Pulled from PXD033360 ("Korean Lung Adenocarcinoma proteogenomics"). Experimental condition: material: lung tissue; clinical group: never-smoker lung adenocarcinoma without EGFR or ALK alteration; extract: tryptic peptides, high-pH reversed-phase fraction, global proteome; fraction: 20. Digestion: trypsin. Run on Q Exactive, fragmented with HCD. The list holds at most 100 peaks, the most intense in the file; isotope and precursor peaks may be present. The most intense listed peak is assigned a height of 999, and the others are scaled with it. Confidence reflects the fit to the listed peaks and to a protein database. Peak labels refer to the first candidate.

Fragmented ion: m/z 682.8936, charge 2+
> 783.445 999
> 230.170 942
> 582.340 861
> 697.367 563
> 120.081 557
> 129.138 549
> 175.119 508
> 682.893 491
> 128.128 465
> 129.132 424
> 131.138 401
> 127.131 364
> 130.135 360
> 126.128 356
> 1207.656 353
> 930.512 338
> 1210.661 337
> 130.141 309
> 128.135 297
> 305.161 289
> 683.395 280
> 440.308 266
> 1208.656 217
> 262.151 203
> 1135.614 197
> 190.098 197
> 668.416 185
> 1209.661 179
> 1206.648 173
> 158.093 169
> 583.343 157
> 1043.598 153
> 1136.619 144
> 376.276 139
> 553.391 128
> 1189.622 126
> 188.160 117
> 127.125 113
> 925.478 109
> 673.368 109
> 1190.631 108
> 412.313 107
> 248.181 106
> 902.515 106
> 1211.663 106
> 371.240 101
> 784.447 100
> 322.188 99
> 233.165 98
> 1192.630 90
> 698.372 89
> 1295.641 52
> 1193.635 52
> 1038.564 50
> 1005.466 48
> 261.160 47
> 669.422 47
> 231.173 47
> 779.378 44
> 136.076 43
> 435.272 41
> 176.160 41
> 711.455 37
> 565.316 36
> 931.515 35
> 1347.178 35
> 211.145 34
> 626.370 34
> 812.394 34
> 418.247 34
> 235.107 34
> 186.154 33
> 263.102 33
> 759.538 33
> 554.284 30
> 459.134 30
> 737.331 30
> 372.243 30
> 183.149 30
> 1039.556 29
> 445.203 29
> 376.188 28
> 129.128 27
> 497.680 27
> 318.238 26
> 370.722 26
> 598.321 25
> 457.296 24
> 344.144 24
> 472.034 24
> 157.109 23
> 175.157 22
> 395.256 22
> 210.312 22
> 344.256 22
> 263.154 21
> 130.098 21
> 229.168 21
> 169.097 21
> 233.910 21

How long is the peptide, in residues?
Residue count: 9.

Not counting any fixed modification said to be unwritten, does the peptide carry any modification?
Yes, report a TMT 6/10/11-plex tag on the N-terminus.

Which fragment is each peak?
y1 +R (175.119), y2 +F (322.188), y3 +L (435.272), y4 +F (582.340), y5 +D (697.367), y6 +D (812.394), y7 +L (925.478), y8 +L (1038.564), b2 +[TMT6plex]-PL (440.308), b3 +L (553.391), b4 +D (668.416), b5 +D (783.445), b6 +F (930.512), b7 +L (1043.598), y1-H2O (157.109), y1-NH3 (158.093), y2-NH3 (305.161), y3-NH3 (418.247), y4-NH3 (565.316), a2 (412.313), a6 (902.515), p^2+ (682.893), internal-FL-CO (233.165), internal-DF-CO (235.107), internal-FL (261.160), internal-DF (263.102), internal-LDD (344.144), internal-DFL (376.188), Imm-F (120.081), cleaved tag (230.170), tag reporter (126.128), tag reporter (127.125), tag reporter (127.131), tag reporter (128.128), tag reporter (128.135), tag reporter (129.128), tag reporter (129.132), tag reporter (129.138), tag reporter (130.135), tag reporter (130.141), tag reporter (131.138), cleaved tag 13C (231.173), y4 13C (583.343), b4 13C (669.422), p^2+ 13C (683.395), y5 13C (698.372), b5 13C (784.447), b6 13C (931.515)

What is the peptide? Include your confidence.
[TMT6plex]-PLLDDFLFR, 99%

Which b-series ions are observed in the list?
b2, b3, b4, b5, b6 and b7.

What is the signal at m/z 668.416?
The peak at m/z 668.416 comes from b4, that is, the first 4 residues (PLLD), charge 1+.

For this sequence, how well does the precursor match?
That is an error of +1.7 ppm, since the calculated m/z is 682.8924.